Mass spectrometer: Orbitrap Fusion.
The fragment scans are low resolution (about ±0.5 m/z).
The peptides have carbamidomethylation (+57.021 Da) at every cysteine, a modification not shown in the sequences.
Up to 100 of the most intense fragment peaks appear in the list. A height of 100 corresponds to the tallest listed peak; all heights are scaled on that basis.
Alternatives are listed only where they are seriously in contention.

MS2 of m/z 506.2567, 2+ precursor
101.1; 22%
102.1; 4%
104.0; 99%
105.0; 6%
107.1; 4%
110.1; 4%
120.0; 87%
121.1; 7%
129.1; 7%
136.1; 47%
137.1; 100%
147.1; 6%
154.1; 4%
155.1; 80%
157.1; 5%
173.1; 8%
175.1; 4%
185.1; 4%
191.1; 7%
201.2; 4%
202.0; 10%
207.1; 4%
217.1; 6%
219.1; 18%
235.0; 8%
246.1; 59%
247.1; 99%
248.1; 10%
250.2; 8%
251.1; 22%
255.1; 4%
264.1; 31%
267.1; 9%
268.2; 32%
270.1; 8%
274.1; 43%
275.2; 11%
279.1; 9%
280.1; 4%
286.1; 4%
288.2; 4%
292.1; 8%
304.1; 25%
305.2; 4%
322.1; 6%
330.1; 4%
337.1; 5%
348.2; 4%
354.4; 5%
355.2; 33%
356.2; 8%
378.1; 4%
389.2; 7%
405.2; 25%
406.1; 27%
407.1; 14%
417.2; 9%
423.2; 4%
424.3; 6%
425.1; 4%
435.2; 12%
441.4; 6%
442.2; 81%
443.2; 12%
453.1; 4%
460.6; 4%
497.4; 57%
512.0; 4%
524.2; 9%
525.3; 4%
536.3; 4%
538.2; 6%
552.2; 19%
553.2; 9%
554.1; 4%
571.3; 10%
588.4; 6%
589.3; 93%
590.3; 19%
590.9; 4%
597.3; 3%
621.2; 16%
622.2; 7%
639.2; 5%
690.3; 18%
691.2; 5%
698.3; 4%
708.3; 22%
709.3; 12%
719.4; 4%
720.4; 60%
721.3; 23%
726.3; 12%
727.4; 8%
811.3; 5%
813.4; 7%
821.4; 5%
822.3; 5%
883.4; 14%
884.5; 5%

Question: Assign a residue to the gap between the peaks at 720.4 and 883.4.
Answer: A residue mass of 163.1, that of tyrosine (Y), matches the observed gap of 163.0.

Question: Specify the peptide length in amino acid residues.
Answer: Its length is 8 residues.

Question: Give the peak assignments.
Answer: {"a1": 101.1, "imm. M": 104.0, "imm. F": 120.0, "imm. Y": 136.1, "y1-18": 137.1, "y1": 155.1, "y2-18": 250.2, "y2-17": 251.1, "a2": 264.1, "y2": 268.2, "b2-18": 274.1, "b2": 292.1, "y3": 355.2, "y3 M+1": 356.2, "b3-18": 405.2, "b3-17": 406.1, "b3": 423.2, "y4-18": 424.3, "y4": 442.2, "y4 M+1": 443.2, "precursor-18^2+": 497.4, "b4-18": 552.2, "y5-18": 571.3, "y5": 589.3, "y5 M+1": 590.3, "b5-18": 639.2, "y6": 720.4, "y6 M+1": 721.3, "b6-18": 726.3, "y7": 883.4, "y7 M+1": 884.5}

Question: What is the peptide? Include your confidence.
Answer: {"QYMFSSLK(+8)": "firm"}